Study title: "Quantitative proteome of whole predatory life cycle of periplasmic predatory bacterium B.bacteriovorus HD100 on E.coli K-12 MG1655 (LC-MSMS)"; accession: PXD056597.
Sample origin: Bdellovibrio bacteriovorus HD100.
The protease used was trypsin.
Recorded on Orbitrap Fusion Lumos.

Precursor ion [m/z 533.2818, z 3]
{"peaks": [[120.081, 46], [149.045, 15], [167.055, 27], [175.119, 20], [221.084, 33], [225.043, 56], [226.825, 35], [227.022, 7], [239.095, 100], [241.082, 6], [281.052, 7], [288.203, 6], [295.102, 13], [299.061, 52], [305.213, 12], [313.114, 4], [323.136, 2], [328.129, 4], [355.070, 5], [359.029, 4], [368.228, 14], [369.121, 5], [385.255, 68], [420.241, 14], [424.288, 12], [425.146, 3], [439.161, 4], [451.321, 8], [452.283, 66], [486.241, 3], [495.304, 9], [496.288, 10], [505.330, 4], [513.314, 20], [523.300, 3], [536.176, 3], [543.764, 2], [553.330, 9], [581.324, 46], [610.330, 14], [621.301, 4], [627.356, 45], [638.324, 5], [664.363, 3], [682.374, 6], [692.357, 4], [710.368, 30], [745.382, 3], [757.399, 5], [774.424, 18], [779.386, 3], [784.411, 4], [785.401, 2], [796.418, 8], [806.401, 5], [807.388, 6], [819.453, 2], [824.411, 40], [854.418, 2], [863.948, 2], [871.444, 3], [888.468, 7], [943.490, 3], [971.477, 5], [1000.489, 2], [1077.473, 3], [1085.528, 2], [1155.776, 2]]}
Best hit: [+304.2071]-FEENFNQPIR, 0.99
Modifications: a TMTpro tag on the N-terminus
Elemental formula: C66[13C]7H109N17[15N]2O21
Precursor mass error: +0.9 ppm
Share of listed intensity explained: 54%
Backbone bonds with an ion: 9 of 9
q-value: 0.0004
From protein: Inosine-5'-monophosphate dehydrogenase (guaB, Q6MLD1)
Protein's organism: Bdellovibrio bacteriovorus
Observed mass: 1596.824 Da
Order taken from the database: none
Labelled peaks:
175.119 → y1+
288.203 → y2+
385.255 → y3+
513.314 → y4+
627.356 → y5+
774.424 → y6+
888.468 → y7+
452.283 → b1+
581.324 → b2+
710.368 → b3+
824.411 → b4+
971.477 → b5+
1085.528 → b6+
368.228 → y3-NH3+
495.304 → y4-H2O+
496.288 → y4-NH3+
610.330 → y5-NH3+
757.399 → y6-NH3+
871.444 → y7-NH3+
1000.489 → y8-NH3+
692.357 → b3-H2O+
806.401 → b4-H2O+
807.388 → b4-NH3+
424.288 → a1+
553.330 → a2+
682.374 → a3+
796.418 → a4+
943.490 → a5+
120.081 → immonium F
305.213 → tag ion